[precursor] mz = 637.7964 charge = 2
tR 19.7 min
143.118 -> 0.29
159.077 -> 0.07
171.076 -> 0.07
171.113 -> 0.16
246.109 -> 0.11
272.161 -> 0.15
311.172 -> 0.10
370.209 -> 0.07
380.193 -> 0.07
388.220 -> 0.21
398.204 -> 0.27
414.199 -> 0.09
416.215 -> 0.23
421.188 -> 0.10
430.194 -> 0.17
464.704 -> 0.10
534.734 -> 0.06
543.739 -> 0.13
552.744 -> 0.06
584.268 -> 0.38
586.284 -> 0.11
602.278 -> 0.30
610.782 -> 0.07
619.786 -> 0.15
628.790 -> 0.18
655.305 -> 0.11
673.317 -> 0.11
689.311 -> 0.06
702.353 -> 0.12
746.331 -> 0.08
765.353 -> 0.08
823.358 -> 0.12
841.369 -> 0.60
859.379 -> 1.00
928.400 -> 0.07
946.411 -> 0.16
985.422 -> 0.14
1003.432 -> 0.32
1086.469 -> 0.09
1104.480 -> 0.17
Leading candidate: GLTGSP[Oxidation]GSP[Oxidation]GP[Oxidation]DGK [0.75]
Precursor neutral mass: 1273.578 Da
Assignments:
- a2, 143.118
- int TG, 159.077
- int P[Oxidation]G, 171.076
- b2, 171.113
- int TGS, 246.109
- b3, 272.161
- b4-H2O, 311.172
- a5, 388.220
- b5-H2O, 398.204
- y4-H2O, 414.199
- b5, 416.215
- y9-H2O 2+, 421.188
- y9 2+, 430.194
- y10-H2O 2+, 464.704
- y12-H2O 2+, 543.739
- y12 2+, 552.744
- y6-H2O, 584.268
- b7, 586.284
- y6, 602.278
- parent-H2O 2+, 628.790
- b8-H2O, 655.305
- b8, 673.317
- y7, 689.311
- y8, 746.331
- y9-H2O, 841.369
- y9, 859.379
- y10-H2O, 928.400
- y10, 946.411
- y11-H2O, 985.422
- y11, 1003.432
- y12-H2O, 1086.469
- y12, 1104.480

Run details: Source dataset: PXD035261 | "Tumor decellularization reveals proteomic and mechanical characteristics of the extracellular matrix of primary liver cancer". The material is from Homo sapiens. The protein sample was treated with trypsin for digestion. Acquisition: HCD on Orbitrap Fusion Lumos.